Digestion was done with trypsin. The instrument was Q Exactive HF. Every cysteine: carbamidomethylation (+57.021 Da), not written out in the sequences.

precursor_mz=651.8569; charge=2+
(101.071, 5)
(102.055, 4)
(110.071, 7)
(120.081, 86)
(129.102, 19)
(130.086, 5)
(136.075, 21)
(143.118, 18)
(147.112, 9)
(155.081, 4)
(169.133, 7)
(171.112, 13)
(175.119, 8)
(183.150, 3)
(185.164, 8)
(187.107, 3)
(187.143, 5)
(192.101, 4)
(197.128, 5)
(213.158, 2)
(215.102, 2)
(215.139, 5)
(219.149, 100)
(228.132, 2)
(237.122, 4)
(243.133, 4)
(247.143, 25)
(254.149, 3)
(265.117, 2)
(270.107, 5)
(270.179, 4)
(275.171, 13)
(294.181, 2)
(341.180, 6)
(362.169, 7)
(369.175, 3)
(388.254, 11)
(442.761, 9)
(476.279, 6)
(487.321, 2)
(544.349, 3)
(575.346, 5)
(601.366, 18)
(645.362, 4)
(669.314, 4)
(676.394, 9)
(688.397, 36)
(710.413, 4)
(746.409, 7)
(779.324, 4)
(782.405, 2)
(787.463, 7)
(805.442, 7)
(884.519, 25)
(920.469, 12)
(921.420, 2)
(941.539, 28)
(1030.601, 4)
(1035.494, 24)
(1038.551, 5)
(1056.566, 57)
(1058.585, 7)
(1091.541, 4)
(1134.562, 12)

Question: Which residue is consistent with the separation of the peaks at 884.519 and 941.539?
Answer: The difference is 57.020, which corresponds to glycine (G), residue mass 57.021.

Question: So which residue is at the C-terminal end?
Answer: K, lysine.

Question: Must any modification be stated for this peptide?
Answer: The answer is no.

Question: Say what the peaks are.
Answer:
147.112,y1
275.171,y3
388.254,y4
487.321,y5
544.349,y6
601.366,y7
688.397,y8
787.463,y9
884.519,y10
442.761,y10++
941.539,y11
1056.566,y12
247.143,b2
362.169,b3
129.102,y1-H2O
130.086,y1-NH3
1038.551,y12-H2O
219.149,a2
155.081,int GP
169.133,int PV-CO
185.164,int VI-CO
187.107,int VS
197.128,int PV
213.158,int VI
215.102,int VD
254.149,int GPV
270.107,int DGP
341.180,int GPVS
369.175,int VDGP
120.081,immonium F

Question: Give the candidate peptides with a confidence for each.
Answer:
#1 FVDGPVSGGVIGAK | secure, 99%
Another precursor seems to contribute: GIVDDETVSTLR (2+, m/z 652.84): b2 171.112, y1 175.119, b3 270.179, y4 476.279, y5 575.346, y6 676.394, y7 805.442, y8 920.469, y9 1035.494, y10 1134.562